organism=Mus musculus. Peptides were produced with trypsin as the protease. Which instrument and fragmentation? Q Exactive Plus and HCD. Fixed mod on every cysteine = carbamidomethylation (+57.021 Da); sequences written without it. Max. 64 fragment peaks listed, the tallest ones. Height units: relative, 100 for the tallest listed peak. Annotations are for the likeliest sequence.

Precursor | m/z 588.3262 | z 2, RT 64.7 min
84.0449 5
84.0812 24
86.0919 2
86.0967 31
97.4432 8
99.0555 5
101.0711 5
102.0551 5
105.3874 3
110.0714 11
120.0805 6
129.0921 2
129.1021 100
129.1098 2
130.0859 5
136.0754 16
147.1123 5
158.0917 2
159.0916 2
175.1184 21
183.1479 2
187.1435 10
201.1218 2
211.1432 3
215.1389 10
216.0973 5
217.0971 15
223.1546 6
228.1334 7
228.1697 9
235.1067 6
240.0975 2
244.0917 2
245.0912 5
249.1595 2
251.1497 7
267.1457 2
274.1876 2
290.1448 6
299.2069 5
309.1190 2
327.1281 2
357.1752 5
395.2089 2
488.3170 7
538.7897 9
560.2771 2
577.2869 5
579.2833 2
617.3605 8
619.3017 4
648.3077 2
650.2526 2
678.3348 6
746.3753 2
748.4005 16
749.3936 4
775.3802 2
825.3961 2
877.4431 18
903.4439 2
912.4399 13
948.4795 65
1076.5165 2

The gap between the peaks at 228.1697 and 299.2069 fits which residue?
They sit 71.0372 apart, and that matches alanine (A) (residue mass 71.0371).

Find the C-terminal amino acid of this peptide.
Arginine [R].

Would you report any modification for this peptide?
No modifications to list.

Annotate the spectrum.
| m/z | ion |
|---|---|
| 175.1184 | y1 |
| 274.1876 | y2 |
| 488.3170 | y4 |
| 617.3605 | y5 |
| 748.4005 | y6 |
| 877.4431 | y7 |
| 948.4795 | y8 |
| 538.7897 | y9^2 |
| 228.1697 | b2 |
| 299.2069 | b3 |
| 158.0917 | y1-17 |
| 211.1432 | b2-17 |
| 84.0449 | imm. E-18 |
| 84.0812 | imm. K-17 |
| 86.0967 | imm. L/I |
| 102.0551 | imm. E |

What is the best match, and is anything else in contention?
1. VKAEMETLVR, 99%

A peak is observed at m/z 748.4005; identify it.
Ion y6 is the peak at m/z 748.4005: the last 6 residues (METLVR), charge 1+.

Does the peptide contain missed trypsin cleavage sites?
Cleavage did not occur after K2; the total is 1.

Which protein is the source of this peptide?
Dihydropyrimidinase-related protein 5 (Dpysl5, Q9EQF6), residues 141 to 150.

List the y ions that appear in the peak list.
y1, y2, y4, y5, y6, y7, y8 and y9.